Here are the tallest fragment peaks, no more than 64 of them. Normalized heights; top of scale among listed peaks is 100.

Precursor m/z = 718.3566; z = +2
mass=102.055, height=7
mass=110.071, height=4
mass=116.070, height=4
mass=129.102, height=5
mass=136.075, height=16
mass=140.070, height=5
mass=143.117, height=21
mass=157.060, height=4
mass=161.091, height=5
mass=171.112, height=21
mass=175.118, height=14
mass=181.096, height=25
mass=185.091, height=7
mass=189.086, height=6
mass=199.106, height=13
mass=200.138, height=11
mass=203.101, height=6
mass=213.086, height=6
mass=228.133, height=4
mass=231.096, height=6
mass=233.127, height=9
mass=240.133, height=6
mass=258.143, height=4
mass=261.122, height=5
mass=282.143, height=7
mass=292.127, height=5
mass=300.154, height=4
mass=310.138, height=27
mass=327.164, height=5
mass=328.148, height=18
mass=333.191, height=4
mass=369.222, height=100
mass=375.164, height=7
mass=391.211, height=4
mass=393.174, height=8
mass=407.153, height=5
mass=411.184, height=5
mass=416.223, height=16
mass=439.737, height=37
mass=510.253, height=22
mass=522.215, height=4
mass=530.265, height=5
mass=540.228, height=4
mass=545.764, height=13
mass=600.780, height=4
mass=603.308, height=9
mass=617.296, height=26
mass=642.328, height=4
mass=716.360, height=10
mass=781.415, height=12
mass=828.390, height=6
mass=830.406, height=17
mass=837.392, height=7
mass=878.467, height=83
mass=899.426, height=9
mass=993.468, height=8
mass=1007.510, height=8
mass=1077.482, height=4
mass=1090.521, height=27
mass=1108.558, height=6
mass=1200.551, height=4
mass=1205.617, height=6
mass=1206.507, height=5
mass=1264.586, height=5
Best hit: ETPTEPPLSDPPR
Assignment confidence: 0.99
Close rivals: none in contention
Formula: C62H98N16O23
Calculated mass: 1434.6991 Da
Matched intensity: 57%
Bonds covered: 7 of 12
Organism: Sparus aurata
Labelled peaks:
102.055,a1
171.112,internal TP-CO
175.118,y1
181.096,internal TP-H2O
199.106,internal TP
203.101,a2
213.086,b2-H2O
231.096,b2
300.154,a3
310.138,b3-H2O
328.148,b3
369.222,y3
391.211,y7++
411.184,b4-H2O
439.737,y8++
510.253,internal PPLSD
540.228,b5-H2O
603.308,y11++
781.415,y7
878.467,y8
1007.510,y9
1108.558,y10
1205.617,y11

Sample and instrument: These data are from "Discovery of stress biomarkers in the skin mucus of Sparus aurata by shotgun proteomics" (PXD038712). Organism of origin: Sparus aurata. Experimental condition: material: skin mucus; treatment: hypoxia. Peptides were produced with trypsin as the protease. MS used: Q Exactive.